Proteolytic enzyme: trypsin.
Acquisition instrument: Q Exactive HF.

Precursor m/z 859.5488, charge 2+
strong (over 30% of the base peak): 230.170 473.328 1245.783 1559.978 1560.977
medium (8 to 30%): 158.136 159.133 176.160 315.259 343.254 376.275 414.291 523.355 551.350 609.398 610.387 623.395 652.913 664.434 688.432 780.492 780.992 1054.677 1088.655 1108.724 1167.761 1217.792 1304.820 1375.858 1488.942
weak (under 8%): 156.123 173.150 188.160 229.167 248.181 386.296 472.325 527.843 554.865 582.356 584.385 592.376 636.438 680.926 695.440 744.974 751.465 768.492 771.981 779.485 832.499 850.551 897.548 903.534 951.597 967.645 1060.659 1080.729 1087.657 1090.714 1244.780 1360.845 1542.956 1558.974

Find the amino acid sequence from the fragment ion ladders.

The precursor, m/z 859.5488 with charge state 2+, has neutral mass 1717.083 Da.

y ions read from the C-terminal end; the starting point is water plus a proton (19.018):
y1 376.275: +357.257 = K(+229.16)
y2 473.328: +97.053 = P
y3 610.387: +137.059 = H
y4 967.645: +357.258 = K(+229.16)
y5 1054.677: +87.032 = S
y6 1167.761: +113.084 = L/I
y7 1304.820: +137.059 = H
y8 1375.858: +71.038 = A
From the last y ion to the whole peptide (MH+): 342.23 = L/I with the terminal +229.16

With a proton (1.007) as the starting point, the b ladder from the N-terminus reads:
b1 343.254: +342.247 = L/I with the terminal +229.16
b2 414.291: +71.037 = A
b3 551.350: +137.059 = H
b4 664.434: +113.084 = L/I
b5 751.465: +87.031 = S
b6 1108.724: +357.259 = K(+229.16)
b7 1245.783: +137.059 = H
Subtract the last b ion from the whole peptide (MH+, less water): 454.30 = a gap that could be K(+229.16) + P

It matches (tmt)-LAHLSK(tmt)HPK(tmt), which is 1717.097 Da by calculation. Telling L from I takes more than these masses.

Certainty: 0.99
Peak identities: {"230.170": "whole tag", "315.259": "a1", "343.254": "b1", "376.275": "y1", "386.296": "a2", "414.291": "b2", "473.328": "y2", "523.355": "a3", "527.843": "y5^2", "551.350": "b3", "554.865": "b6^2", "582.356": "int SK(tmt)H", "584.385": "y6^2", "592.376": "y3-H2O", "610.387": "y3", "623.395": "b7^2", "636.438": "a4", "652.913": "y7^2", "664.434": "b4", "688.432": "y8^2", "695.440": "int HLSK(tmt)", "751.465": "b5", "850.551": "p-H2O^2", "967.645": "y4", "1054.677": "y5", "1080.729": "a6", "1090.714": "b6-H2O", "1108.724": "b6", "1167.761": "y6", "1217.792": "a7", "1245.783": "b7", "1304.820": "y7", "1375.858": "y8"}